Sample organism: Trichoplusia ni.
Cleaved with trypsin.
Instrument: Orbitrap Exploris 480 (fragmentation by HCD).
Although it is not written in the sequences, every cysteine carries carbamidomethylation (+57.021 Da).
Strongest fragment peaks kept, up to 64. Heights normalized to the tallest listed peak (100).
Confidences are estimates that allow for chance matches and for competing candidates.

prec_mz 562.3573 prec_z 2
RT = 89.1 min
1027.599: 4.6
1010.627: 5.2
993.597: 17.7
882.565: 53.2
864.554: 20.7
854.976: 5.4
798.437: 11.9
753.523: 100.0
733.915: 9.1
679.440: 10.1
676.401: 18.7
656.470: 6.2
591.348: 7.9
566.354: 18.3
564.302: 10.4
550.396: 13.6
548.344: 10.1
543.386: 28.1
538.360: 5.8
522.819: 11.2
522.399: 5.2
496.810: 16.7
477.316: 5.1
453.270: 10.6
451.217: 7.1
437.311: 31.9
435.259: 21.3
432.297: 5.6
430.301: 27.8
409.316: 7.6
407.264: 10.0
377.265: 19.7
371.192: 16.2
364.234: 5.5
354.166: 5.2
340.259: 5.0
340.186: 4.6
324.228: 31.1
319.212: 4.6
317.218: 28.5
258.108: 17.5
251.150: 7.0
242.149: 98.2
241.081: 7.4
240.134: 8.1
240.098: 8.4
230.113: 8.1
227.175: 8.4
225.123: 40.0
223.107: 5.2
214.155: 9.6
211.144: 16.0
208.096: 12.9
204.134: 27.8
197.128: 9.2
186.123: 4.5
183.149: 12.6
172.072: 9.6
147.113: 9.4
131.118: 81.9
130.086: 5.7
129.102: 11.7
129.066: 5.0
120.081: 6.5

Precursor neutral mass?
A neutral mass of 1122.700 Da follows from (m/z − 1.00728) × 2.

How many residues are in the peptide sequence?
It contains 10 residues.

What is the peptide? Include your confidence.
LQEPILLLGK (very strong)

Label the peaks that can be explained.
mz,ion
129.102,y(1)-H2O
130.086,y(1)-NH3
147.113,y(1)
183.149,int. PI-CO
186.123,y(2)-H2O
204.134,y(2)
211.144,int. PI
214.155,a(2)
225.123,b(2)-NH3
227.175,int. IL
230.113,int. QE-CO
240.098,int. QE-H2O
242.149,b(2)
258.108,int. QE
317.218,y(3)
324.228,int. PIL
340.186,int. EPI
340.259,int. ILL
354.166,b(3)-NH3
371.192,b(3)
377.265,y(7)++
430.301,y(4)
437.311,int. PILL
451.217,b(4)-NH3
453.270,int. EPIL
496.810,y(9)-H2O++
543.386,y(5)
550.396,int. PILLL
564.302,b(5)-NH3
656.470,y(6)
676.401,b(6)-H2O
753.523,y(7)
864.554,y(8)-H2O
882.565,y(8)
993.597,y(9)-NH3
1010.627,y(9)

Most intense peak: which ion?
The peak at m/z 753.523 belongs to y(7), i.e. the last 7 residues (PILLLGK), charge 1+.